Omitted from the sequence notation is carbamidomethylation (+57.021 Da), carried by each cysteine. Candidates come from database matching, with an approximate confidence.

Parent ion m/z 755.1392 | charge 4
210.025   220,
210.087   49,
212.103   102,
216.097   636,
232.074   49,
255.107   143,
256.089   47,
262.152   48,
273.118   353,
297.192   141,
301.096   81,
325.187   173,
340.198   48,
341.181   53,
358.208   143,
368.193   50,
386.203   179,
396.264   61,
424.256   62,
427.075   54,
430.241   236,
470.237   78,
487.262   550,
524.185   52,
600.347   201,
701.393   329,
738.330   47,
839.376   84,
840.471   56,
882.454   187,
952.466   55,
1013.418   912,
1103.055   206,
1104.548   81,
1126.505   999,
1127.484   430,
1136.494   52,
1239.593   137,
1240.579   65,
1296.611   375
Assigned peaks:
232.074 → b2
301.096 → b3-H2O
882.454 → y16 2+
1103.055 → y20 2+
1126.505 → b12
Suggested sequence: ACSAPGGLVPSEKPPTMSQAQPSIPRPTR, 60%
Observed mass: 3016.528 Da

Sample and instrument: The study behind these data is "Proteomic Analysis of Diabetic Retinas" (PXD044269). Sample species: Mus musculus. The study asks how diabetes changes the retinal proteome and O-glycoproteome in mice. Retinas from streptozotocin-induced diabetic and vehicle-treated control mice were taken 12 weeks after injection and analysed by global GeLC-MS/MS proteomics, with a separate O-glycan enriched workflow. Sample details: strain: C57BL/6J; material: retina; extract: global proteome (no glycan enrichment). Proteolytic enzyme: trypsin. The instrument was LTQ Orbitrap Velos, and the fragmentation method was HCD.